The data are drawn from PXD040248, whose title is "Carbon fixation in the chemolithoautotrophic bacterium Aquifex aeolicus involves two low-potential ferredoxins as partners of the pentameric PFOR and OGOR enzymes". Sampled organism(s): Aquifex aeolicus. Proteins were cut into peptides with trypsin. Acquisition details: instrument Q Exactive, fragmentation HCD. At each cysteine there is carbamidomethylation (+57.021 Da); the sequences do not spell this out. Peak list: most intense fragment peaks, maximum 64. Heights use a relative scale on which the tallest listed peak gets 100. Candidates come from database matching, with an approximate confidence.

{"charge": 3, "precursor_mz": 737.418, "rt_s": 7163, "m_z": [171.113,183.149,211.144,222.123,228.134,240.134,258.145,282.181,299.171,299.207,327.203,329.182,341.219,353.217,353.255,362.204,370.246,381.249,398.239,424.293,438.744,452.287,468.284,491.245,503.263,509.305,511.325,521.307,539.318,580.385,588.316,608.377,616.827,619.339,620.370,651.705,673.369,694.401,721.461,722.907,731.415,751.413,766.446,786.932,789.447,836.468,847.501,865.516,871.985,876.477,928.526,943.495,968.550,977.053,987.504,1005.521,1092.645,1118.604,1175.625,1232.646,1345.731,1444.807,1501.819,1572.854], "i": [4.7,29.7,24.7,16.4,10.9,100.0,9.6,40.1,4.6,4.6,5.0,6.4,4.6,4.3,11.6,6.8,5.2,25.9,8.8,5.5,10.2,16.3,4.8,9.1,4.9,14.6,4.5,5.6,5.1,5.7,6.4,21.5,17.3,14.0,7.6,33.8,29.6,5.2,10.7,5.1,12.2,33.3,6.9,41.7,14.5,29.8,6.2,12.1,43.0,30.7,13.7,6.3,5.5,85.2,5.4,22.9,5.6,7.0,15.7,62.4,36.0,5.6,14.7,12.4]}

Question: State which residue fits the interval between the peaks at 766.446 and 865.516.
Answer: Measured gap 99.070 versus residue mass 99.068: a match to valine (V).

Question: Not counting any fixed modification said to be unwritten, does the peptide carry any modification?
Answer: Negative.

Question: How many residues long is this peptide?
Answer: Its length is 22 residues.

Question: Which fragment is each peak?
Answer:
  362.204 y(3)
  491.245 y(4)
  619.339 y(5)
  789.447 y(7)
  876.477 y(8)
  438.744 y(8)++
  1005.521 y(9)
  503.263 y(9)++
  1118.604 y(10)
  1175.625 y(11)
  588.316 y(11)++
  1232.646 y(12)
  616.827 y(12)++
  1345.731 y(13)
  673.369 y(13)++
  1444.807 y(14)
  722.907 y(14)++
  1501.819 y(15)
  751.413 y(15)++
  1572.854 y(16)
  786.932 y(16)++
  836.468 y(17)++
  871.985 y(18)++
  928.526 y(19)++
  977.053 y(20)++
  651.705 y(20)+++
  694.401 y(21)+++
  258.145 b(2)
  468.284 b(4)
  539.318 b(5)
  766.446 b(8)
  865.516 b(9)
  1092.645 b(12)
  987.504 y(9)-H2O
  240.134 b(2)-H2O
  521.307 b(5)-H2O
  620.370 b(6)-H2O
  847.501 b(9)-H2O
  509.305 b(11)-H2O++
  327.203 a(3)
  511.325 a(5)
  731.415 precursor-H2O+++
  171.113 internal-AV
  183.149 internal-PL-CO
  211.144 internal-PL
  228.134 internal-VAG
  282.181 internal-PLA
  299.171 internal-AVAG
  299.207 internal-GIK
  341.219 internal-AGVI
  381.249 internal-PLAV
  452.287 internal-PLAVA

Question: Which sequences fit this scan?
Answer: EKPLAVAGVIGGLESGIKENTK
P(correct): 0.99